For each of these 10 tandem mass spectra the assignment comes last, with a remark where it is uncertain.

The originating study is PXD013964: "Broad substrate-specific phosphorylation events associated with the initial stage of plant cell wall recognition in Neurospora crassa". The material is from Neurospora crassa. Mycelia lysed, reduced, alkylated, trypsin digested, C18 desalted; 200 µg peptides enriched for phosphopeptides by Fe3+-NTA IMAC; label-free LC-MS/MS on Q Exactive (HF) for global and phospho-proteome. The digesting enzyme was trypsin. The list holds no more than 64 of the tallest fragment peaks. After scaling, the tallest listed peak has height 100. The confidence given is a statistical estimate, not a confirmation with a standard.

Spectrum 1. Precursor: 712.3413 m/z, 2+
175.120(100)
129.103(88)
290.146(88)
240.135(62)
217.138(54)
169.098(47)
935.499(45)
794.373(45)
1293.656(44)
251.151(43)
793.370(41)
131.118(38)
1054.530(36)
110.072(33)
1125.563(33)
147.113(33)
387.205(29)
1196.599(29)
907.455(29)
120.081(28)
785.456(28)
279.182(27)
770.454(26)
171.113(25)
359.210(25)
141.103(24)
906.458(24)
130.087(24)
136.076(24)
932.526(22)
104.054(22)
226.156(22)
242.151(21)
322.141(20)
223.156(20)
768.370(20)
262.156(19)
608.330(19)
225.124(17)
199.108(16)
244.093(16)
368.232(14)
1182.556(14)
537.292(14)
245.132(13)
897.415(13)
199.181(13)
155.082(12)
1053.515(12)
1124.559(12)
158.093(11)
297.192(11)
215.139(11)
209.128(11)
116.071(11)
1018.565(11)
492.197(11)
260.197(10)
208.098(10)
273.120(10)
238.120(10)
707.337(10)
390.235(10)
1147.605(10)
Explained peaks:
  104.05 immonium M
  136.08 immonium Y
  158.09 y1-NH3
  175.12 y1
  217.14 a2
  245.13 b2
  935.50 y8
Ranked matches:
* MLEDPTYNSVVR | high

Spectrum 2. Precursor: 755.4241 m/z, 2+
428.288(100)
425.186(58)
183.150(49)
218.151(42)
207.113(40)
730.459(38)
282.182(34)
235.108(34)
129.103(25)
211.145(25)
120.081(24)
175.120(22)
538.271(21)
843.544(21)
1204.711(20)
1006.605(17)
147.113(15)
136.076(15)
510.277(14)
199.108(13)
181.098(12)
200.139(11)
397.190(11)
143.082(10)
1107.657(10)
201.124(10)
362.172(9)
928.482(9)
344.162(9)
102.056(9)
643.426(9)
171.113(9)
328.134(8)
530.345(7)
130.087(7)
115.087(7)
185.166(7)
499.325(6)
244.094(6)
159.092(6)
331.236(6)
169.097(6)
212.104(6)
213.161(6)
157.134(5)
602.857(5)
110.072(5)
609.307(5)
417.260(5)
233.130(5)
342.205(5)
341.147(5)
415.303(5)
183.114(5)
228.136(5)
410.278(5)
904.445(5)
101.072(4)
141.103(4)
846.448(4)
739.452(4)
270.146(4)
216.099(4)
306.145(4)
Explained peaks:
  120.08 immonium F
  136.08 immonium Y
  175.12 y1
  207.11 a2
  235.11 b2
  270.15 internal APT
  306.15 b3
  344.16 internal PTY-H2O
  362.17 internal PTY
  417.26 y3
  530.35 y4
  602.86 y10++
  643.43 y5
  730.46 y6
  843.54 y7
  1006.61 y8
  1107.66 y9
  1204.71 y10
Ranked matches:
* SFAPTYISIINKR | very high

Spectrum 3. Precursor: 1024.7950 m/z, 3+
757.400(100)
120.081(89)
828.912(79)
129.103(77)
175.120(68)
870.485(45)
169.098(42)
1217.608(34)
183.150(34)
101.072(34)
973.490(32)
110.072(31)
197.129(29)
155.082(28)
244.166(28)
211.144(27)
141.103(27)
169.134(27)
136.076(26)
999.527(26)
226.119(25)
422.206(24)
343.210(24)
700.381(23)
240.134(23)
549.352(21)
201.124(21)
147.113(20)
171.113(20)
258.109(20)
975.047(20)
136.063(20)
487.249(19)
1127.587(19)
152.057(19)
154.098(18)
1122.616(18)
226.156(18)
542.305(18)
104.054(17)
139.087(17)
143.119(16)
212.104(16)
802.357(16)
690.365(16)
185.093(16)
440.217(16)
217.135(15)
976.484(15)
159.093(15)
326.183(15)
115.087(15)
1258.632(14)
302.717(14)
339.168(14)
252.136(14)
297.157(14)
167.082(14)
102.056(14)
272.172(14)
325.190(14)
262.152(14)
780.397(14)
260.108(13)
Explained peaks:
  101.07 immonium Q
  102.06 immonium E
  104.05 immonium M
  136.08 immonium Y
  143.12 a2
  171.11 b2
  175.12 y1
  240.13 b3-H3PO4
  297.16 internal GAAP
  326.18 y3-NH3
  343.21 y3
  542.31 y6
  700.38 y8
  757.40 y9
  802.36 b16-H3PO4++
  870.49 y10
  999.53 y11
  1127.59 y12
  1258.63 y13
Ranked matches:
* IGS(+79.97)SGGGDAVDREYEQLMQELGGTGAAPAR | low
* IGSS(+79.97)GGGDAVDREYEQLMQELGGTGAAPAR | very low

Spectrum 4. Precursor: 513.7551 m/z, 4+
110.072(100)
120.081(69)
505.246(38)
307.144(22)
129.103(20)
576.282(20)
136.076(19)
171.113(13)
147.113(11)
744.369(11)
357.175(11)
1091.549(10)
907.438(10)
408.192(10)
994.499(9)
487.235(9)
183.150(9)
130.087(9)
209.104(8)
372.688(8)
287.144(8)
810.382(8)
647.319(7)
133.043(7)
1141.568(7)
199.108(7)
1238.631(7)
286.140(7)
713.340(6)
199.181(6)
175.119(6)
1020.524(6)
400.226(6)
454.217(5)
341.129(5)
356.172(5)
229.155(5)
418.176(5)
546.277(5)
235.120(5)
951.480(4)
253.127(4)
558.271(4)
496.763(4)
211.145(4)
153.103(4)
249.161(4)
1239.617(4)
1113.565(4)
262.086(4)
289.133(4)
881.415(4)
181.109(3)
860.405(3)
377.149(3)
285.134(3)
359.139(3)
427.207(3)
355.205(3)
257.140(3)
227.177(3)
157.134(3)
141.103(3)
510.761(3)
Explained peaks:
  110.07 immonium H
  120.08 immonium F
  129.10 y1-H2O
  130.09 y1-NH3
  133.04 immonium C(cam)
  136.08 immonium Y
  147.11 y1
  171.11 a2
  181.11 internal HA-CO
  183.15 internal PL-CO
  199.11 b2
  209.10 internal HA
  211.15 internal PL
  253.13 y4++
  257.14 internal FH-CO
  262.09 internal TC(+57.02)
  285.13 internal FH
  289.13 y2-H2O
  307.14 y2
  341.13 internal PTC(+57.02)-H2O
  356.17 internal AFH
  357.18 y6++
  359.14 internal PTC(+57.02)
  408.19 y3
  427.21 internal AFHA
  487.24 y4-H2O
  505.25 y4
  558.27 y5-H2O
  576.28 y5
  713.34 y6
  744.37 internal PLDRFD
  860.41 y7
Ranked matches:
* TPLDRFDYLAFHAPTC(+57.02)K | very high

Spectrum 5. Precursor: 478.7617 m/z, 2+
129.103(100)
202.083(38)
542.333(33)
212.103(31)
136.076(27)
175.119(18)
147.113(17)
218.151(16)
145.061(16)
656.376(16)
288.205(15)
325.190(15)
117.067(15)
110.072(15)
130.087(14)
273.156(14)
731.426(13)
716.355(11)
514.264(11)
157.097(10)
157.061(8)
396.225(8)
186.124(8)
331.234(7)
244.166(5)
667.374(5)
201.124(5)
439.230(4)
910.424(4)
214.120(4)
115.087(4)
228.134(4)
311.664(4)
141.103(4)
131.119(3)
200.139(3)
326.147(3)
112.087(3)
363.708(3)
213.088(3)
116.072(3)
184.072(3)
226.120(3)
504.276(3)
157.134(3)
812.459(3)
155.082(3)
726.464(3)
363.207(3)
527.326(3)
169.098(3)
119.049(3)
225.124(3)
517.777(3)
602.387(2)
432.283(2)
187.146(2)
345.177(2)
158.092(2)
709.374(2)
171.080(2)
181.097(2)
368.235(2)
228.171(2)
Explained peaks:
  117.07 a2
  129.10 y1-H2O
  130.09 y1-NH3
  145.06 b2
  147.11 y1
  184.07 b3-H2O
  200.14 y2-H2O
  201.12 y2-NH3
  202.08 b3
  214.12 internal GGV
  218.15 y2
  325.19 internal PNI
  326.15 internal NPN
  331.23 y3
  396.23 internal PNIA
  439.23 internal NPNI
  542.33 y5
  656.38 y6
  812.46 y8
Ranked matches:
* SGGVNPNIAK | very high

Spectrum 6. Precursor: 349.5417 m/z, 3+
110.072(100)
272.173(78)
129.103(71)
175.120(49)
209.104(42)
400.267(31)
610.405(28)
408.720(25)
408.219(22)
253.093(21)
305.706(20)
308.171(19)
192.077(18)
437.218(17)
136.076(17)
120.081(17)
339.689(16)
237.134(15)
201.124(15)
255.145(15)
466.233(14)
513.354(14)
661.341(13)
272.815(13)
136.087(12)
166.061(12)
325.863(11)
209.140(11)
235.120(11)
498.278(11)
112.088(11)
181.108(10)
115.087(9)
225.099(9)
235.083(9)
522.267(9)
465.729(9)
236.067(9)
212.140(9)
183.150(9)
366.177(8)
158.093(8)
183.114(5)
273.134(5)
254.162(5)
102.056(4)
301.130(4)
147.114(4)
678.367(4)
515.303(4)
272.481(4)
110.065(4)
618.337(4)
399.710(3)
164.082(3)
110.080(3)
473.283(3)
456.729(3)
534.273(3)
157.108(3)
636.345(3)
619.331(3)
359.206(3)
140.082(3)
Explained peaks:
  102.06 immonium E
  110.07 immonium H
  112.09 immonium R-NH3
  157.11 y1-H2O
  158.09 y1-NH3
  175.12 y1
  181.11 a2
  209.10 b2
  209.14 internal HV-CO
  237.13 internal HV
  254.16 y2-H2O
  255.15 y2-NH3
  272.17 y2
  305.71 y5++
  308.17 b3
  325.86 y8+++
  366.18 internal HVE
  400.27 y3
  437.22 b4
  513.35 y4
  534.27 b5
  610.41 y5
Ranked matches:
* AHVEPLKPR | very high

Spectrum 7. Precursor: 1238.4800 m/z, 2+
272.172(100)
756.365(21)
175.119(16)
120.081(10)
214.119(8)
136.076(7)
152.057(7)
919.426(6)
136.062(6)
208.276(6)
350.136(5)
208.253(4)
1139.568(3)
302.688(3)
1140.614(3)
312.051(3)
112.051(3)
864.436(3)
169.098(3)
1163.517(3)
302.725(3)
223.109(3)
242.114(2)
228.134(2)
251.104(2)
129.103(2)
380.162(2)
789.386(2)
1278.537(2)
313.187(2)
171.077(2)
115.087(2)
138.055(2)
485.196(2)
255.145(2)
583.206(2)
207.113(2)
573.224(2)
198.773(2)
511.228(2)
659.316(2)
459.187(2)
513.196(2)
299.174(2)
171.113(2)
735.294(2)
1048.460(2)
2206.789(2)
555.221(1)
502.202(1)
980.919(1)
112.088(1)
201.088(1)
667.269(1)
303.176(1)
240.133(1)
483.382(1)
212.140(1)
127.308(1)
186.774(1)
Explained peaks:
  112.09 immonium R-NH3
  120.08 immonium F
  136.08 immonium Y
  169.10 internal PA
  175.12 y1
  223.11 a2
  251.10 b2
  255.15 y2-NH3
  272.17 y2
  350.14 internal SFD
  380.16 b3-H2O
  485.20 internal PASND
  513.20 b4
  659.32 y6
  756.37 y7
  919.43 y8
  1048.46 y9
  1163.52 y10
  1278.54 y11
Ranked matches:
* YSFDSTASTS(+79.97)ADDEYPASNDPR | very low
* YSFDSTAS(+79.97)TSADDEYPASNDPR | very low
* YSFDSTAST(+79.97)SADDEYPASNDPR | very low
* YSFDST(+79.97)ASTSADDEYPASNDPR | very low

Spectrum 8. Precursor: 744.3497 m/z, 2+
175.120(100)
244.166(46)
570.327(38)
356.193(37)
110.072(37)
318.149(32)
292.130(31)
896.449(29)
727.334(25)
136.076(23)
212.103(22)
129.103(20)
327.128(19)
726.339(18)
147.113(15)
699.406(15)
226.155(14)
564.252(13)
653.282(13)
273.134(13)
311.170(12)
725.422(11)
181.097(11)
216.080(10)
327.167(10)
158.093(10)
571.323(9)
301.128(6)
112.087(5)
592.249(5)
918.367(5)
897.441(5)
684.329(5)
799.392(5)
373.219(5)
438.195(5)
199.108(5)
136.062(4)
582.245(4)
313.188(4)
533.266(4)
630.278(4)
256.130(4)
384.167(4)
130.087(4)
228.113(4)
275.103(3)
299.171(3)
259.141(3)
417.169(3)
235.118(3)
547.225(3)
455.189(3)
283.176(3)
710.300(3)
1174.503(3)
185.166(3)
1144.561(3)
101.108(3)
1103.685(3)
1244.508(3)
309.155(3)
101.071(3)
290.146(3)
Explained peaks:
  101.07 immonium Q
  101.11 immonium K
  110.07 immonium H
  129.10 y1-H2O
  130.09 y1-NH3
  136.08 immonium Y
  147.11 y1
  212.10 internal PGG
  226.16 y2-H2O
  244.17 y2
  256.13 internal PSA
  275.10 b2-NH3
  292.13 b2
  327.13 internal PGGD
  327.17 internal PSAA
  455.19 b3
  570.33 y6
  592.25 b4
  799.39 y9
  896.45 y10
  918.37 b8
Ranked matches:
* YQYHPGGDPSAAPK | very high

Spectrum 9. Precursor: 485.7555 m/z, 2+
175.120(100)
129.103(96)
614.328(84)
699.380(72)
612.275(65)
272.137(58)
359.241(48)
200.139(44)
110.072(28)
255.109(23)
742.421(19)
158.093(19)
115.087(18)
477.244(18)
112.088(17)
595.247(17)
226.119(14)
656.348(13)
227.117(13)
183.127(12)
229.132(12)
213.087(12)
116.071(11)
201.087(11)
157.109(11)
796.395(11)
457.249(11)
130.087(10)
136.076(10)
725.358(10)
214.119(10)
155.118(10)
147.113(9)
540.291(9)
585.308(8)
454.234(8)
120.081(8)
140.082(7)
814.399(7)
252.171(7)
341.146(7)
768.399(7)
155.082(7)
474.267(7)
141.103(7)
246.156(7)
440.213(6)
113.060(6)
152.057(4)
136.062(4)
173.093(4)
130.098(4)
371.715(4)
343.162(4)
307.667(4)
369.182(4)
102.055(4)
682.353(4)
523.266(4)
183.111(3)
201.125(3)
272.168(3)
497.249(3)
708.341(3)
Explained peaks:
  112.09 immonium R-NH3
  157.11 y1-H2O
  158.09 y1-NH3
  175.12 y1
  213.09 internal DP
  226.12 internal PQ
  229.13 y2-NH3
  246.16 y2
  255.11 b2-NH3
  272.14 b2
  341.15 internal DPQ
  359.24 y3
  474.27 y4
  477.24 precursor-NH3++
  497.25 b4
  595.25 b5-NH3
  612.28 b5
  682.35 y6-NH3
  699.38 y6
  725.36 b6
  768.40 a7
  796.40 b7
  814.40 y7
Ranked matches:
* RDPQDIAR | very high

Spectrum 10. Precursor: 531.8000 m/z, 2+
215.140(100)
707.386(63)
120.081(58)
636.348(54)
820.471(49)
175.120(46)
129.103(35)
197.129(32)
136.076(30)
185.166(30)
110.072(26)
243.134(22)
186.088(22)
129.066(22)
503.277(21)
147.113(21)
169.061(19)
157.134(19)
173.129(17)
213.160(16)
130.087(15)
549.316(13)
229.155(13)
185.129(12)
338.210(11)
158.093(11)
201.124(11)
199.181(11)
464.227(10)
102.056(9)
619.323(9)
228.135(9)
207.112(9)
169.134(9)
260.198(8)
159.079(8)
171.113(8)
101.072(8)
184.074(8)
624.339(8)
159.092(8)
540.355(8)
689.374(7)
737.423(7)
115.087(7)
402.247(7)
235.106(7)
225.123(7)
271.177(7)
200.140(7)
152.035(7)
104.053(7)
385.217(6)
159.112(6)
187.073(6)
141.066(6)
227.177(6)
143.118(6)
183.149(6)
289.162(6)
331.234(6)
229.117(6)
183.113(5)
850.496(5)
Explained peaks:
  102.06 a1
  120.08 immonium F
  157.13 internal LA-CO
  158.09 y1-NH3
  175.12 y1
  185.13 internal LA
  199.18 internal IL-CO
  200.14 internal NL-CO
  207.11 internal SF-CO
  215.14 a2
  225.12 b2-H2O
  227.18 internal IL
  228.14 internal NL
  235.11 internal SF
  243.13 b2
  271.18 y2-NH3
  338.21 b3-H2O
  385.22 y3-NH3
  402.25 y3
  549.32 y4
  619.32 y5-NH3
  636.35 y5
  689.37 y6-H2O
  707.39 y6
  820.47 y7
Ranked matches:
* EILASFNLR | very high